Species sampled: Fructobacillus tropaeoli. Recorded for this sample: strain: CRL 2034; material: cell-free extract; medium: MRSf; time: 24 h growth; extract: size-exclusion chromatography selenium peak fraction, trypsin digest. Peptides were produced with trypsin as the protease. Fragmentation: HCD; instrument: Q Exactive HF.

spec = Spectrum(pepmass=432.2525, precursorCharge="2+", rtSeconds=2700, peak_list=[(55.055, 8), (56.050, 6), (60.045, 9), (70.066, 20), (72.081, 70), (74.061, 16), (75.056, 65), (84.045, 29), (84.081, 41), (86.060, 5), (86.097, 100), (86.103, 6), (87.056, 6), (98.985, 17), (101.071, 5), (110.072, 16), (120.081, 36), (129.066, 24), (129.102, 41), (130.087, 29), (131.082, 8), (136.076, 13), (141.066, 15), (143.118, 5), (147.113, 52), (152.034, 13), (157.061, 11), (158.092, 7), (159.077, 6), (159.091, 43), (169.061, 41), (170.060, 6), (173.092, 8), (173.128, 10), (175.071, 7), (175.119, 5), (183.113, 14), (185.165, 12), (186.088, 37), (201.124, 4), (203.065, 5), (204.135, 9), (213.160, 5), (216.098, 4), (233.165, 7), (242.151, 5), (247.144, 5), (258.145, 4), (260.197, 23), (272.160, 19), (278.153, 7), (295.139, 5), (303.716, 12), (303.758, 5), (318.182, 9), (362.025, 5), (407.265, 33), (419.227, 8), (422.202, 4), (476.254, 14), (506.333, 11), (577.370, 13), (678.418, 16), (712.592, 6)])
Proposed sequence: GQTAVFLK - 0.99
Modified residues: none | Molecular formula: C40H66N10O11 | Calculated mass: 862.4913 Da | Backbone bonds with an ion: 6 of 7 | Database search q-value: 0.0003 | Protein's organism: Fructobacillus tropaeoli | Measured neutral mass: 862.490 Da
Ions assigned:
y1 147.113
y2 260.197
y3 407.265
y4 506.333
y5 577.370
y6 678.418
b2 186.088
y1-H2O 129.102
y1-NH3 130.087
b2-NH3 169.061
a2 158.092
TA internal 173.092
VF internal 247.144
TAV internal 272.160
AVF internal 318.182
TAVF internal 419.227
immonium V 72.081
immonium T 74.061
immonium Q-NH3 84.045
immonium K-NH3 84.081
immonium L/I 86.097
immonium Q 101.071
immonium F 120.081